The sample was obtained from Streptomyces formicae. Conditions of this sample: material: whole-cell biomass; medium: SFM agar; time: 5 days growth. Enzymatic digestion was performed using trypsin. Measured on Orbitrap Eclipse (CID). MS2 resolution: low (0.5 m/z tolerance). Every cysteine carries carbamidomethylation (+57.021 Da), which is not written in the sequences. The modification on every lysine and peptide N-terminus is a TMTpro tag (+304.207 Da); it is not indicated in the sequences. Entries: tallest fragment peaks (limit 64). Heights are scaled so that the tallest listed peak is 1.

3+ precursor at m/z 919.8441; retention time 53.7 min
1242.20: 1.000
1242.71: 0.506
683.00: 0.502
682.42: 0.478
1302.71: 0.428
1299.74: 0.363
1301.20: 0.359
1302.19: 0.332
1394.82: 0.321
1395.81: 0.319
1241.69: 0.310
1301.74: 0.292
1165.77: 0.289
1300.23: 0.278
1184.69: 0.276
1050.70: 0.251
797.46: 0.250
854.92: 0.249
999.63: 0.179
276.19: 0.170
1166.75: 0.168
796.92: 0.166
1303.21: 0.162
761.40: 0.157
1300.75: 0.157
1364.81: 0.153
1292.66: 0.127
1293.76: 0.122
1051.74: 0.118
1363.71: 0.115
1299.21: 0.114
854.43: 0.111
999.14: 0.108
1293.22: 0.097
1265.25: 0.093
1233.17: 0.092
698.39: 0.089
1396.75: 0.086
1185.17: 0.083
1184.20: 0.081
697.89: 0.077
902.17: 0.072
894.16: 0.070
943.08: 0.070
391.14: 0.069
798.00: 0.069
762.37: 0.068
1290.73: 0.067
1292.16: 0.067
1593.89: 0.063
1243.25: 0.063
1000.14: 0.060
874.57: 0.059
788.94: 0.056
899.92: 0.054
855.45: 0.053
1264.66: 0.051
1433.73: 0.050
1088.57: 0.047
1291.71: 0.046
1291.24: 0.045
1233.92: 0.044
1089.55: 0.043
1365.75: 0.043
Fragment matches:
276.19,y2 +TR
391.14,y3 +D
761.40,y7
874.57,y8 +L
1363.71,y10 +GK
682.42,y10++
796.92,y12++ +ND
854.92,y13++ +D
1050.70,b4
1165.77,b5 +D
1394.82,b7 +ND
698.39,b7++
999.14,b10++ +GKL
1184.20,b14++
1241.69,b15++ +D
1292.66,b16++ +T
1433.73,b8-H2O
1233.17,b15-NH3++ or b15-H2O++
762.37,y7 isotope
1051.74,b4 isotope
1166.75,b5 isotope
1395.81,b7 isotope
Sequence: KVVDDNDGKLPTGDDTR [very strong, 99%]
Calculated mass: 2756.5126 Da; Intensity explained: 35%; Bonds covered: 8 of 16; Protein match: Branched-chain amino acid ABC transporter, amino acid-binding protein (KY5_1964, A0A291Q5U5); Position in protein: 344-360; Protein's organism: Streptomyces formicae; Precursor neutral mass: 2756.510 Da